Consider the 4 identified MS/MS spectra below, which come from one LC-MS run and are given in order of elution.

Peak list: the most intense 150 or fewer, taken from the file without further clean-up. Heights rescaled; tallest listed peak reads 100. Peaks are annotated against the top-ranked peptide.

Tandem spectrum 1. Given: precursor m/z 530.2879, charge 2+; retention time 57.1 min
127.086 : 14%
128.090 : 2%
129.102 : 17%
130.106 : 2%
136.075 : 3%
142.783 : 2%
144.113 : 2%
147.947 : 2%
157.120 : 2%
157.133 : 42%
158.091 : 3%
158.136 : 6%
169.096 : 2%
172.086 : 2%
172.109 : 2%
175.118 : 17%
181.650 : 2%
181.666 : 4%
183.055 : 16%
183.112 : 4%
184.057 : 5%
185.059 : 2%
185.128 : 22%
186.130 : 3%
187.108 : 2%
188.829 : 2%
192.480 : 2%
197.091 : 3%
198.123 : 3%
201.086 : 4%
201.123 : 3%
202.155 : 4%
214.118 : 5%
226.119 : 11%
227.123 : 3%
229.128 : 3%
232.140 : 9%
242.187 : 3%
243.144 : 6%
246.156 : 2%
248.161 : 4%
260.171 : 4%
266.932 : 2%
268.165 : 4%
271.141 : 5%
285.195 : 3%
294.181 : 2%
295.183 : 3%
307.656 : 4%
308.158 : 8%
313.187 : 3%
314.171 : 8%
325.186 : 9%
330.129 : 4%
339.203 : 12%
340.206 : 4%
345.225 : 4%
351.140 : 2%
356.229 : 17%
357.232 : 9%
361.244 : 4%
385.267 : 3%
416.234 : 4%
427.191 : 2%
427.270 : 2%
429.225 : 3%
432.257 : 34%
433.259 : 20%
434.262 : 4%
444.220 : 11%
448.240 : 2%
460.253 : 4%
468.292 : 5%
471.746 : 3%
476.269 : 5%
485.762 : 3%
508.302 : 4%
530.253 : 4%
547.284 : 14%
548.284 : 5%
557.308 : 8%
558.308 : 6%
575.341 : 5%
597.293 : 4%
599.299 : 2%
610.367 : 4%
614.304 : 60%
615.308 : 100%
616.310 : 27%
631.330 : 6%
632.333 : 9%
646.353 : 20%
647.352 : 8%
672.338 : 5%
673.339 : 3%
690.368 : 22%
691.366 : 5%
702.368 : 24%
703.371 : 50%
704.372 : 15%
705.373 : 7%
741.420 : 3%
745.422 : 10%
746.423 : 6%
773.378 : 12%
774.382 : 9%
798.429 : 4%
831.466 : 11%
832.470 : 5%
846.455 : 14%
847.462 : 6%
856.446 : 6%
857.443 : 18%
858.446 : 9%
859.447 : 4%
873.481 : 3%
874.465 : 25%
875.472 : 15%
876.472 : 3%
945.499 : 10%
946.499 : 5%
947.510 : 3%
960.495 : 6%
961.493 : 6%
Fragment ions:
690.368,y6
129.102,y1-H2O
846.455,y8
243.144,a3
847.462,y8 iso1
961.493,y9 iso1
960.495,y9
476.269,y4
214.118,b2
575.341,y5
271.141,b3
691.366,y6 iso1
248.161,y2
361.244,y3
197.091,b2-NH3
471.746,y9-H2O++
130.106,y1-H2O iso1
Proposed peptide: VNGVDVDLTK 90%
Calculated mass: 1058.5608 Da
Precursor error: +0.4 ppm

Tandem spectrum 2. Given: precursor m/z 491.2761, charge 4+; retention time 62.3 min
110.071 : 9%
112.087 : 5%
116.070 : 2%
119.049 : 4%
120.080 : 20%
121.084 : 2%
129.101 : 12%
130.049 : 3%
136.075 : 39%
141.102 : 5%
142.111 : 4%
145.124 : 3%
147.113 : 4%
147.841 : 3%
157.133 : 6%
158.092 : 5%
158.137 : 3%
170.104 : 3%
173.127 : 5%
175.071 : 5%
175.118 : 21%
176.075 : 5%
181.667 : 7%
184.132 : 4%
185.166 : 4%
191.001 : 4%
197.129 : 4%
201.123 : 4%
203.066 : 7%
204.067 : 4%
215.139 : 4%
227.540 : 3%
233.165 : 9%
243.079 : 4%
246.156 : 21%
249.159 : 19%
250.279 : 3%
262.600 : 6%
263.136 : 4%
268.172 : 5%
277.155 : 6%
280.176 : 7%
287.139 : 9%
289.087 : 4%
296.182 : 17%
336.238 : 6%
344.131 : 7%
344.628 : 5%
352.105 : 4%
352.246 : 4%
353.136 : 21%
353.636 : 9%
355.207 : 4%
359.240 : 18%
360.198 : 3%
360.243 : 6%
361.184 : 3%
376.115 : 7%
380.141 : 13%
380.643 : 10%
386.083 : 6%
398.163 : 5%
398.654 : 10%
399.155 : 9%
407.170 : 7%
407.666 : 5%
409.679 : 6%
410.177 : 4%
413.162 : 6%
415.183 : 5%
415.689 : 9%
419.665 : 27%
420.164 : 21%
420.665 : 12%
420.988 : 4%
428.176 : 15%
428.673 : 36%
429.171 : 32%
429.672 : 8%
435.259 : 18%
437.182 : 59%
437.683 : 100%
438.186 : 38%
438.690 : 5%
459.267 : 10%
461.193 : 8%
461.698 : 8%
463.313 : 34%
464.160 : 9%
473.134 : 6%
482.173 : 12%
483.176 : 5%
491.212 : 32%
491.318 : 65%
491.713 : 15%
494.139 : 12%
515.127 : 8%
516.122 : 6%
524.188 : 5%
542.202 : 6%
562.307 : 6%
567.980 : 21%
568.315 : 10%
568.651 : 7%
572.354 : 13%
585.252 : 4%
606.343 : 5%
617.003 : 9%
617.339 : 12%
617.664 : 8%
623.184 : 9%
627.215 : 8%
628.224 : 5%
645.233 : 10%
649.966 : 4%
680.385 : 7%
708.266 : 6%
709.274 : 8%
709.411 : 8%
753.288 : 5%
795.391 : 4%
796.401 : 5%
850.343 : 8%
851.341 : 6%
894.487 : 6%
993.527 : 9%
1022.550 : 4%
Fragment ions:
175.118,y1
567.980,y16+++
120.080,imm. F
572.354,y5
617.339,y17+++ iso1
568.315,y16+++ iso1
459.267,y4
617.003,y17+++
110.071,imm. H
233.165,a2
709.411,y6
568.651,y16+++ iso2
894.487,y8
158.092,y1-NH3
112.087,imm. R-NH3
1022.550,y9
355.207,y6++
360.198,y3
121.084,imm. F iso1
Proposed peptide: LFGGQRPALQGQHLVANR 90%
Calculated mass: 1961.0708 Da
Precursor error: +2.3 ppm

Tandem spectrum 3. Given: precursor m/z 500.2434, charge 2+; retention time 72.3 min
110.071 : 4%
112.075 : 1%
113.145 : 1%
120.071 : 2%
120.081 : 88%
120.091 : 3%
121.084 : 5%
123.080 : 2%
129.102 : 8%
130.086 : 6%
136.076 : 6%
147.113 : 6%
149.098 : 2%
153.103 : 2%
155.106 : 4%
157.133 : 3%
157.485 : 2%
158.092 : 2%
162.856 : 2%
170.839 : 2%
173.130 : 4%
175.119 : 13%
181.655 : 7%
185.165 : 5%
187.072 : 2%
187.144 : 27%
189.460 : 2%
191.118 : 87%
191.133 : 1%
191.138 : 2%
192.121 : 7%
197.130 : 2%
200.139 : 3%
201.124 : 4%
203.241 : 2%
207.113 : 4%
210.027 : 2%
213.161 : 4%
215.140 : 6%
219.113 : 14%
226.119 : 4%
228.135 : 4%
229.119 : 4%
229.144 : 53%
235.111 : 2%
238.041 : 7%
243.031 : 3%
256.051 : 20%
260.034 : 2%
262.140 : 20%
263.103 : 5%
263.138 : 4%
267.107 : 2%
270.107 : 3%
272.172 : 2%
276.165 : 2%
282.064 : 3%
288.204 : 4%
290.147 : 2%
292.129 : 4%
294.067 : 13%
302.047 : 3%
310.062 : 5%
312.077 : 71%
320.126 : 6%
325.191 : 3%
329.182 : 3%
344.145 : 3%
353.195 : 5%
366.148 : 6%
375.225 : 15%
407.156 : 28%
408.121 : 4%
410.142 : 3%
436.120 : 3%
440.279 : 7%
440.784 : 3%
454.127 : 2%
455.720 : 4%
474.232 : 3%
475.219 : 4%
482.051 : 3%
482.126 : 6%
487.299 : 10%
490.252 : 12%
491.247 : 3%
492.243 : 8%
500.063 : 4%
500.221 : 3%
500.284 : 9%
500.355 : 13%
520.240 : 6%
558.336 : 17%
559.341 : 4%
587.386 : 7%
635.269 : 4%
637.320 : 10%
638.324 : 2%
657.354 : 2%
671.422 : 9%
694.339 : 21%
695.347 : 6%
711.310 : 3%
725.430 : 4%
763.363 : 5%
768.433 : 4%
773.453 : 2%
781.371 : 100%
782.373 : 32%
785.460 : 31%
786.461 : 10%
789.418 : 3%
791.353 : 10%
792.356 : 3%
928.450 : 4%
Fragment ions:
781.371,y7
120.081,imm. F
191.118,a2
782.373,y7 iso1
407.156,SGFD internal
694.339,y6
262.140,y2
375.225,y3
219.113,b2
490.252,y4
637.320,y5
129.102,y1-H2O
192.121,a2 iso1
320.126,GFD internal
130.086,y1-NH3
695.347,y6 iso1
147.113,y1
763.363,y7-H2O
263.103,FD internal
121.084,imm. F iso1
292.129,FSG internal
928.450,y8
201.124,DI-CO internal
229.119,DI internal
455.720,y8-H2O++
344.145,DID internal
638.324,y5 iso1
Proposed peptide: AFSGFDIDK 99%
Calculated mass: 998.4709 Da
Precursor error: +1.3 ppm
Probably mixed in: TLNLAAQLR [z=2] - y1 175.119, b2 215.140, y2 288.204, b3 329.182, y4 487.299, y5 558.336, y6 671.422, y7 785.460

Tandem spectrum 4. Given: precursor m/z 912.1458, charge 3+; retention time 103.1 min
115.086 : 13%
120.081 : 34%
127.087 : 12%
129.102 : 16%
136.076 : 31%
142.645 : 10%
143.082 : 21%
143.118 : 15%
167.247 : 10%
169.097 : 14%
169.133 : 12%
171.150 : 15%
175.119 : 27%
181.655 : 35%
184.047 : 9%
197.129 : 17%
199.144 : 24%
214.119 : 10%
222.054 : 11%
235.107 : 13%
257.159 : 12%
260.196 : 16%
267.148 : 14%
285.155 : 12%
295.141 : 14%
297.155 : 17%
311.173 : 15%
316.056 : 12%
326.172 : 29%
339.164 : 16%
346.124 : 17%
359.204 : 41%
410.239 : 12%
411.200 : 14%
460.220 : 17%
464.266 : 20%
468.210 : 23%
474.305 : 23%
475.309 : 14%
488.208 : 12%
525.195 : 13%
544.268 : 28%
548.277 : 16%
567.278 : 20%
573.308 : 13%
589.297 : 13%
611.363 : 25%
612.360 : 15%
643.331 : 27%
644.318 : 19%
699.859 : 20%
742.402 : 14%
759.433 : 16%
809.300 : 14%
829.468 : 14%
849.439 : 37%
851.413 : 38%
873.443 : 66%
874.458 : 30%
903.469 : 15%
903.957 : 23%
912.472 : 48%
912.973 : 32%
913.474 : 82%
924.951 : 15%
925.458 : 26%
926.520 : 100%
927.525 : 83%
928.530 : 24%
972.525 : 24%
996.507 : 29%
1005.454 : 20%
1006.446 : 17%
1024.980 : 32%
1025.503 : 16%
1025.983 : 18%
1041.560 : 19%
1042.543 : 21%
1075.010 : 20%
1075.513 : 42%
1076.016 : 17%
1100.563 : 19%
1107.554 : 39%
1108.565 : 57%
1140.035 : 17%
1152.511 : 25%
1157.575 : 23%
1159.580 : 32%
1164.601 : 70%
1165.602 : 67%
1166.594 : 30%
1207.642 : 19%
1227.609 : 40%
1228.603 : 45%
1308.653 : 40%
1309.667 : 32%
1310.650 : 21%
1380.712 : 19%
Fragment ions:
926.520,b9
927.525,b9 iso1
1164.601,y11
1165.602,y11 iso1
1308.653,y13
849.439,y8
120.081,imm. F
1309.667,y13 iso1
996.507,y9
544.268,b5
175.119,y1
643.331,b6
928.530,b9 iso2
199.144,b2
346.124,TED internal
548.277,y5
171.150,a2
742.402,b7
Proposed peptide: VVTEDVVIAGTALSAGSPAFTSITSANR 90%
Calculated mass: 2733.4185 Da
Precursor error: -1.1 ppm

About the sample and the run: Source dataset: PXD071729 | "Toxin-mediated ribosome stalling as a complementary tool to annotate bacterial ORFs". Species sampled: Mycobacterium tuberculosis H37Rv. Digestion: trypsin. Acquisition instrument: Orbitrap Eclipse.